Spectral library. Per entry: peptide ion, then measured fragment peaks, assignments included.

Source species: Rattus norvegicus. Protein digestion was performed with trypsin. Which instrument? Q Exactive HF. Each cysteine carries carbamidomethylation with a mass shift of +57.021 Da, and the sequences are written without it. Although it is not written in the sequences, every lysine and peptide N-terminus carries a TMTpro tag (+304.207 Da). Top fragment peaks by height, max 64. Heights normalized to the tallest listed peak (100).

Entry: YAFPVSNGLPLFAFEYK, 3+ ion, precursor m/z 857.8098
686.383  100 b3
1140.600  87 b8
614.383  39 y2
882.504  37 b5
890.493  32 y4
1253.684  30 b9
1318.736  30 y8
743.425  26 y3
451.320  26 y1
539.314  25 b2
961.531  23 y5
211.144  20 int LP
183.149  19 int LP-CO
358.212  16 int PLF
1108.599  14 y6
783.436  13 b4
969.536  11 b6
468.277  11 b1
120.081  11 imm F
455.225  10 int PVSNG
259.103  10 int SNG
429.249  10 int PLFA
1225.690  9 a9
658.388  9 a3
1083.579  6 b7
1122.588  6 b8-H2O
1236.661  5 b9-NH3
951.527  5 b6-H2O
854.512  5 a5
725.415  4 y3-H2O
202.082  4 int SN
705.360  4 int PLFAFE
305.214  3 intact tag
1208.666  3
401.254  3
169.133  3 int PV-CO
1221.684  3 y7
685.380  3
219.113  3 int AF
1065.569  3 b7-H2O
277.118  3 int FE
266.150  3 int PVS-H2O
548.323  3
230.170  3
523.287  3
284.160  2 int PVS
172.071  2 int NG
327.166  2
440.282  2 a1
191.118  2 int AF-CO
330.217  2
197.128  2 int PV
1300.726  2 y8-H2O
576.318  2 int PLFAF
388.288  2
233.180  2
1350.738  2 b10
398.203  1 int PVSN
438.197  1
568.308  1 int PVSNGL
602.293  1
366.181  1 int FAF
437.214  1
613.380  1
Confidence: near certain, 99%